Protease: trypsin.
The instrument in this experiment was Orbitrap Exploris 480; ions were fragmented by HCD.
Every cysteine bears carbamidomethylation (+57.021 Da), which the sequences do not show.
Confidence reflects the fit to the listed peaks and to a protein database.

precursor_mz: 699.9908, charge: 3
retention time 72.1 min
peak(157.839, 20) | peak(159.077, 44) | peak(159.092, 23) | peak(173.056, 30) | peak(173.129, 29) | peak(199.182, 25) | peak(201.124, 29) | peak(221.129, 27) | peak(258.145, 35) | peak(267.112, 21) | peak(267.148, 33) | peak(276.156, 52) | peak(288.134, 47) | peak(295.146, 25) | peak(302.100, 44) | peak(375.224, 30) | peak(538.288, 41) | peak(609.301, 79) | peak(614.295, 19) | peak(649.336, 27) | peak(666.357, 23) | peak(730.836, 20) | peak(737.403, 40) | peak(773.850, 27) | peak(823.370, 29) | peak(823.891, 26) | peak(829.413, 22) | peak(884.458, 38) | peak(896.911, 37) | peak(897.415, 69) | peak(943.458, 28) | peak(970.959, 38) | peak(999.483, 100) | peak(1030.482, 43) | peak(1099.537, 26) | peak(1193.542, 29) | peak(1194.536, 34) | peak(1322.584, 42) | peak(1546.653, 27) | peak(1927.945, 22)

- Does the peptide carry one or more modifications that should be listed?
  None to report.

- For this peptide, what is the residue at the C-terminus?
  The residue is lysine (K).

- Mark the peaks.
  276.156 = y2+ +EK, 375.224 = y3+ +V, 538.288 = y4+ +Y, 666.357 = y5+ +Q, 829.413 = y6+ +Y, 943.458 = y7+ +N, 1030.482 = y8+ +S, 1193.542 = y9+ +Y, 1322.584 = y10+ +E, 1546.653 = y12+ +SH, 773.850 = y12++, 823.370 = y13++ +V, 896.911 = y14++ +F, 159.077 = b2+ +GT, 258.145 = y2-H2O+, 288.134 = b3-H2O+, 897.415 = y14++ isotope, 1194.536 = y9+ isotope

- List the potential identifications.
  #1 GTFFVSHEYSNYQYVEK, confident

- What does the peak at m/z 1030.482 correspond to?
  For m/z 1030.482, the assignment is y8+: the last 8 residues (SNYQYVEK), charge 1+.

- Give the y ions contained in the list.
  y2, y3, y4, y5, y6, y7, y8, y9, y10, y12, y13 and y14.

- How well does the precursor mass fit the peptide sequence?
  The theoretical value, m/z 699.9899, yields a relative error of +1.2 ppm.